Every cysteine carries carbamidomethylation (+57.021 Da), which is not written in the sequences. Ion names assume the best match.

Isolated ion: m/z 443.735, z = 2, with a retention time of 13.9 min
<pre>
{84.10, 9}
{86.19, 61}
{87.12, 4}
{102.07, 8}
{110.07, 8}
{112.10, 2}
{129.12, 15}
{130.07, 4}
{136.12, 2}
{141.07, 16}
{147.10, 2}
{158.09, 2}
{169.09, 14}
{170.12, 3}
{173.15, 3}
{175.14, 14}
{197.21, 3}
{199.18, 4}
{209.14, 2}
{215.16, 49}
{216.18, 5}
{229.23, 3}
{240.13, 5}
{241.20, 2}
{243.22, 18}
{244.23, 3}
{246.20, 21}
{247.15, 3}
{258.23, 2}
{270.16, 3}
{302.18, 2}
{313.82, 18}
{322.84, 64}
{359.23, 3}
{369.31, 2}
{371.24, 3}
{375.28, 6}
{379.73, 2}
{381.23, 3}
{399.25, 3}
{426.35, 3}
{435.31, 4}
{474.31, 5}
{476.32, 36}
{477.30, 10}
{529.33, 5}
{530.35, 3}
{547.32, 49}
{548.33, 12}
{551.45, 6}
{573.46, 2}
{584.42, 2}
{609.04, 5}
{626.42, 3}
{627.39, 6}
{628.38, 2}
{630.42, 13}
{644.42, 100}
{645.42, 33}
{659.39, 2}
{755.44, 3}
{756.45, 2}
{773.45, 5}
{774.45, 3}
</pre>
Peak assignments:
y1 +R	175.14
y2 +A	246.20
y3 +E	375.28
y4 +T	476.32
y5 +A	547.32
y6 +P	644.42
y6²⁺	322.84
y7 +E	773.45
b2 +LE	243.22
y2-NH3	229.23
y5-H2O	529.33
y6-H2O	626.42
y6-NH3	627.39
y6-H2O²⁺	313.82
y7-H2O	755.44
a2	215.16
y4 13C	477.30
y5 13C	548.33
y6-NH3 13C	628.38
y6 13C	645.42
y7 13C	774.45
Peptide call: LEPATEAR
Confidence: very high
Formula: C37H63N11O14; Explained intensity: 65%; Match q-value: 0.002; Source protein: Uncharacterized protein (TGME49_244470, S8GFE9); Taxon: Toxoplasma gondii; Order not fixed by the main ion series: none

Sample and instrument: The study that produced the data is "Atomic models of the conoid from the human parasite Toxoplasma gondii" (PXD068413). This one is from Toxoplasma gondii. The peptides come from proteins digested with trypsin. Mass spectrometer: Orbitrap Eclipse. Fragment m/z values are accurate only to about 0.5.